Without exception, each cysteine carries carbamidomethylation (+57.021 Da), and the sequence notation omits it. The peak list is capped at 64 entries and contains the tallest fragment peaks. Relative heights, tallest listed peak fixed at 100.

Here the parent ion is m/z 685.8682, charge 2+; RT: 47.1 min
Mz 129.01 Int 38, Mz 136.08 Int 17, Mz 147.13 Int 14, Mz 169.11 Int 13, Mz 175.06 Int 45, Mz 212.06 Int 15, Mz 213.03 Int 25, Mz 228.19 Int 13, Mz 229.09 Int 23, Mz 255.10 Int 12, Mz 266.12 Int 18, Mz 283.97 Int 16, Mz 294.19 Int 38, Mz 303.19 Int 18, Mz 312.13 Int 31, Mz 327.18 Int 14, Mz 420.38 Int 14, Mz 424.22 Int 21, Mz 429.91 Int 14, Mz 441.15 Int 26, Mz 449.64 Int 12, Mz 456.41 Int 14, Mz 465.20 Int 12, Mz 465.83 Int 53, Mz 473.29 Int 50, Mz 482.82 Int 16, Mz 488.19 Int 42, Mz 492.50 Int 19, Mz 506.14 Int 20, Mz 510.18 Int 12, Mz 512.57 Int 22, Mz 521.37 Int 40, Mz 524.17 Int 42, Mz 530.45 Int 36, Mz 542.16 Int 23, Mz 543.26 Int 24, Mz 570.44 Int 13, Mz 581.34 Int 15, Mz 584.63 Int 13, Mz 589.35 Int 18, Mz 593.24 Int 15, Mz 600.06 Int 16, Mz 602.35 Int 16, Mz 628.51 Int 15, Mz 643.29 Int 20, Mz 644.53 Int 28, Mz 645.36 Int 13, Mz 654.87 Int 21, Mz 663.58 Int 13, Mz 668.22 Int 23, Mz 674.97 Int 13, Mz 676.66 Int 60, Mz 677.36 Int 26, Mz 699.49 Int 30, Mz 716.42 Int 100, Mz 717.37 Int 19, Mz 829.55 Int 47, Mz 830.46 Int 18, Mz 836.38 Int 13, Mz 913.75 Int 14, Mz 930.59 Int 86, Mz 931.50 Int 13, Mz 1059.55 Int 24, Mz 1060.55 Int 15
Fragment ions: y6 (716.42) | y8 (930.59) | prec-H2O(2+) (676.66) | y8(2+) (465.83) | y4 (473.29) | y7 (829.55) | y1 (175.06) | b5-H2O (524.17) | b3-H2O (294.19) | y9(2+) (530.45) | b3 (312.13) | b4 (441.15) | b2 (213.03) | y9 (1059.55) | b5 (542.16) | b4-NH3 (424.22) | y6 isotope (717.37) | y2 (303.19) | y7 isotope (830.46) | y5 (602.35) | y9 isotope (1060.55) | y8 isotope (931.50)
Top candidate: [Gln->pyro-Glu]-QTVETLNEGLKR (99%)
Monoisotopic mass: 1369.7201 Da
Explained intensity: 51%
Bond coverage: 9 of 11
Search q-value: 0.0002

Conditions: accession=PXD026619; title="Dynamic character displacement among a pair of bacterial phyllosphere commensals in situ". Species listed for the study: Rhizobium sp. Leaf68 and Sphingomonas sp. Leaf257. The protease here was trypsin. Tandem mass spectra were obtained on Orbitrap Fusion by means of HCD fragmentation. Fragment m/z values are accurate only to about 0.5.